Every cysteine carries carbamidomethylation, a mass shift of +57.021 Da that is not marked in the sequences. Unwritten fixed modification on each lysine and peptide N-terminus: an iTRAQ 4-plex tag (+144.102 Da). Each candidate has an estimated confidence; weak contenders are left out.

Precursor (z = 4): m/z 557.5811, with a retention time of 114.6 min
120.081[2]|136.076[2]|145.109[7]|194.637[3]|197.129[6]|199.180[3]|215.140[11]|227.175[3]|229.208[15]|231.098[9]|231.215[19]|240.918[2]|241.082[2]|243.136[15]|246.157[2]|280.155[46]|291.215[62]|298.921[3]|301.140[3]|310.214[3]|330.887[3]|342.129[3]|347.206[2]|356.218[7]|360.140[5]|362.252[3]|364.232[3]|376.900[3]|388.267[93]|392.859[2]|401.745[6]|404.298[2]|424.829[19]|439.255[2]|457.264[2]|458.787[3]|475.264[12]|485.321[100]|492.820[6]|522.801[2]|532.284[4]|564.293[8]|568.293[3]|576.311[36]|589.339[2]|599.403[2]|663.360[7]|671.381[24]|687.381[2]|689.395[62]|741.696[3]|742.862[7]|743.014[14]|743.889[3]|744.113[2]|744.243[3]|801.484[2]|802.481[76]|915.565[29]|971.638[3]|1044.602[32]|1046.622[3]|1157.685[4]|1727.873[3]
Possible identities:
* TTQTLLIELLTEELPPK (confidence 99%)
Modifications: only the fixed ones; Chemical formula: C96[13C]6H175N21[15N]2O31; Monoisotopic mass: 2226.2966 Da; Backbone bonds with an ion: 13 of 16; Protein match: Glycine--tRNA ligase beta subunit (glyS, Q5F4Y7); Residues: 2-18; Protein's organism: Neisseria gonorrhoeae; Observed mass: 2226.295 Da; Stretches of unproven order: L10-E12, E13-L14
Annotation:
whole tag: 145.11
y(2)++: 194.64
int TL-H2O: 197.13
int LL-CO: 199.18
int TL: 215.14
int LL: 227.18
int TE: 231.10
int IE: 243.14
b(1): 246.16
y(1): 291.22
int TEE-H2O: 342.13
b(2): 347.21
int LIE: 356.22
int TEE: 360.14
y(5)++: 364.23
y(2): 388.27
int ELLT: 457.26
b(3): 475.26
y(3): 485.32
b(4): 576.31
b(5)-H2O: 671.38
b(5): 689.40
b(6): 802.48
b(7): 915.57
b(8): 1044.60
b(9): 1157.69

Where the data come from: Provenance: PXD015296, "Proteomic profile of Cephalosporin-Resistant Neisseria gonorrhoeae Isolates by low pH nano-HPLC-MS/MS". In terms of species, the sample is from Neisseria gonorrhoeae. Proteins were subjected to digestion with trypsin. Source instrument: Q Exactive.